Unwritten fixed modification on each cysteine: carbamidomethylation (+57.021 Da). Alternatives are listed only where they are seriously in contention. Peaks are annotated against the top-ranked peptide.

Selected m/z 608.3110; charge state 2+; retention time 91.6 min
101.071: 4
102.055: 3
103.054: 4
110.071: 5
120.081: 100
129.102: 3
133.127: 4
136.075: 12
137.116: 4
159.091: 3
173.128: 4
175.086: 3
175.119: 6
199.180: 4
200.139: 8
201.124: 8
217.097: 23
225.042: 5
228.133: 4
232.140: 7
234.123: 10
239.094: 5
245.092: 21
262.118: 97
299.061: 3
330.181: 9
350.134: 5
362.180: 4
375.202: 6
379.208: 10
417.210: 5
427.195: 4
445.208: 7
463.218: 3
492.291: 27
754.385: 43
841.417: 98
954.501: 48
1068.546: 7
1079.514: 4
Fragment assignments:
F immonium 120.081
y7 841.417
b2 262.118
y8 954.501
y6 754.385
y4 492.291
b2-NH3 245.092
a2 234.123
y3 379.208
int(IS) 201.124
int(NI-CO) 200.139
y9 1068.546
y2 232.140
b4-NH3 445.208
b3 375.202
y1 175.119
int(SFD) 350.134
y3-NH3 362.180
int(IS-CO) 173.128
int(NI) 228.133
int(ISFD) 463.218
Candidates, best first:
- FNISFDIFGR, probability 0.99
Formula: C58H82N14O15
Bonds covered: 8 of 9
Source protein: Methionine--tRNA ligase, cytoplasmic (MARS1, P56192)
Position in protein: 347-356
Stretches of unproven order: F5-D6

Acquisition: The sample was obtained from Homo sapiens. Sample details: extract: whole proteome; method: triplex SILAC (light/medium/heavy), basic reversed-phase fractionation, Q Exactive; silac mix: light lenalidomide 1 uM, medium lenalidomide 10 uM, heavy DMSO; fraction: 07. The fragments were produced by HCD.